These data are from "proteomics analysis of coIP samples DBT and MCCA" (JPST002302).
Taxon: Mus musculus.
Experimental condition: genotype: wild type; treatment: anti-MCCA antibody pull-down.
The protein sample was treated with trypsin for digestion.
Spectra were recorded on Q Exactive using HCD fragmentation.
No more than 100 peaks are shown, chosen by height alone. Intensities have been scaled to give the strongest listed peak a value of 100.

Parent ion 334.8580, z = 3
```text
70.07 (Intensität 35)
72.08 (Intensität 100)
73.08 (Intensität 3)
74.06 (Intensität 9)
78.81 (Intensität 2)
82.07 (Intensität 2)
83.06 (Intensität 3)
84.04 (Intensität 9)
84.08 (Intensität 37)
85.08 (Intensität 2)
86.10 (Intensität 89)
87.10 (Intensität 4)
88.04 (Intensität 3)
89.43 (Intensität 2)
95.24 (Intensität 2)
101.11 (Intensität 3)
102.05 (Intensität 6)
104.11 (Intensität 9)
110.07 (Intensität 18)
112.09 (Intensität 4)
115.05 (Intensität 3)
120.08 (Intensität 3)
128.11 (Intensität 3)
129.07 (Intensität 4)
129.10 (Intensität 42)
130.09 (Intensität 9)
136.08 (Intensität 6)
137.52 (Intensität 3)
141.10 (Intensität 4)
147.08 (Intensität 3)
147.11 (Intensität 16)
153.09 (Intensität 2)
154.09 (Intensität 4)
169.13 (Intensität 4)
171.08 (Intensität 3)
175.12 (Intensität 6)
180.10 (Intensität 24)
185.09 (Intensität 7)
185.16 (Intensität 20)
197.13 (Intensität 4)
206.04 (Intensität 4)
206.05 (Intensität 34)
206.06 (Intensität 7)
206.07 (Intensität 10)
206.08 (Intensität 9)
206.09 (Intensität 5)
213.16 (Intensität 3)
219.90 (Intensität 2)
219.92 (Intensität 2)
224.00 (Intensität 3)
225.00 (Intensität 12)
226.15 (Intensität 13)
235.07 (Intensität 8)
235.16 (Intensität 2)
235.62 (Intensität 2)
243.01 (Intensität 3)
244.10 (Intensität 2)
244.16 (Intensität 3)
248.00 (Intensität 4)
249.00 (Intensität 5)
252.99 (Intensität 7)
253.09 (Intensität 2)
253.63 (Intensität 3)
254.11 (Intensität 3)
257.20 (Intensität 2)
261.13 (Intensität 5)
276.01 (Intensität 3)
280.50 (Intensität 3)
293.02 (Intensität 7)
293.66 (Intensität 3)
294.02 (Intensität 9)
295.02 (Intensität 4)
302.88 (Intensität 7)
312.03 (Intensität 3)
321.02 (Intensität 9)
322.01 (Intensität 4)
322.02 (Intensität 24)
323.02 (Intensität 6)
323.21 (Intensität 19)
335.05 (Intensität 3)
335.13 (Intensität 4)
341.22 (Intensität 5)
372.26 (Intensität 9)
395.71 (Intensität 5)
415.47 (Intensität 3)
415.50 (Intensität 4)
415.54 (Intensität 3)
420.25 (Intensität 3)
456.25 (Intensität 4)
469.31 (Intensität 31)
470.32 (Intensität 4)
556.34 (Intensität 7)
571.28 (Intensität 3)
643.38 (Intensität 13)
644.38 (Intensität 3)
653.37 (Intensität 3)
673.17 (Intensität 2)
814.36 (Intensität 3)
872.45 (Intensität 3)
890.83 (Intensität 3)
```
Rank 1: VLM(ox)SSPPKK, probability 0.99
Calculated monoisotopic mass: 1001.5580 Da
Bonds covered: 6 of 8
Taxon: Mus musculus
Peak annotations: 147.11 (y1) | 74.06 (y1++) | 372.26 (y3) | 469.31 (y4) | 235.16 (y4++) | 556.34 (y5) | 643.38 (y6) | 395.71 (y7++) | 213.16 (b2) | 129.10 (y1-H2O) | 130.09 (y1-NH3) | 257.20 (y2-H2O) | 185.16 (a2) | 185.09 (internal SP) | 226.15 (internal PK) | 235.07 (internal M(ox)S) | 261.13 (internal LM(ox)) | 323.21 (internal PPK) | 70.07 (immonium P) | 72.08 (immonium V) | 84.08 (immonium K-NH3) | 86.10 (immonium L/I) | 101.11 (immonium K) | 73.08 (immonium V iso1) | 85.08 (immonium K-NH3 iso1) | 87.10 (immonium L/I iso1) | 470.32 (y4 iso1) | 644.38 (y6 iso1)